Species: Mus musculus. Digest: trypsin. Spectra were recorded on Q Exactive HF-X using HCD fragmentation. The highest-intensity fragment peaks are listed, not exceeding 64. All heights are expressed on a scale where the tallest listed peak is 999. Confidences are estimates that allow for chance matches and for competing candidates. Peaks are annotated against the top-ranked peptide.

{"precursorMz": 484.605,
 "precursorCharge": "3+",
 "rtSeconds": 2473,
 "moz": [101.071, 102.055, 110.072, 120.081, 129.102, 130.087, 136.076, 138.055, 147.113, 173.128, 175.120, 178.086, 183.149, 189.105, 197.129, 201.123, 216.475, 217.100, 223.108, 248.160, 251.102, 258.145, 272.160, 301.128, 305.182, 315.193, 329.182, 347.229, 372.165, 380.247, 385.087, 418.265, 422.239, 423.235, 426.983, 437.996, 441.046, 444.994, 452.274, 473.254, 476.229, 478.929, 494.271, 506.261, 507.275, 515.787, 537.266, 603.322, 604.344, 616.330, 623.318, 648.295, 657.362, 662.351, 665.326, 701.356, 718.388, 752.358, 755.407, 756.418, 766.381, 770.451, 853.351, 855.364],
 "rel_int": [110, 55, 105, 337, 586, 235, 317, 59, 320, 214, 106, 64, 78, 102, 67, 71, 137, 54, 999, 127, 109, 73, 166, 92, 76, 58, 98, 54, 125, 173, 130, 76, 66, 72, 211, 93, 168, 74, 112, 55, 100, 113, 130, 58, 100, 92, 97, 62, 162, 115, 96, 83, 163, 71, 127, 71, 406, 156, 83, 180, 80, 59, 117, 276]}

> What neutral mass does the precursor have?
1450.793 Da, obtained as 3 × (m/z − 1.00728).

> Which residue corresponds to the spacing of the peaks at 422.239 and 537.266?
Difference 115.027, in line with aspartate (D) (residue mass 115.027).

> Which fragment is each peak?
* 147.113 = y1
* 422.239 = y3
* 537.266 = y4
* 665.326 = y5
* 662.351 = y10(2+)
* 515.787 = b8(2+)
* 129.102 = y1-H2O
* 130.087 = y1-NH3
* 258.145 = y2-NH3
* 648.295 = y5-NH3
* 770.451 = b6-NH3
* 507.275 = b8-NH3(2+)
* 478.929 = precursor-NH3(3+)
* 101.071 = imm Q
* 102.055 = imm E
* 120.081 = imm F

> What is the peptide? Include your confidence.
KIREFIQDFQK (very strong)

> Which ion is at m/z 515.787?
The ion b8(2+) accounts for m/z 515.787: the first 8 residues (KIREFIQD), charge 2+.

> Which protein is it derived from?
GTPase-activating protein and VPS9 domain-containing protein 1 (Gapvd1, Q6PAR5), residues 1244 to 1254.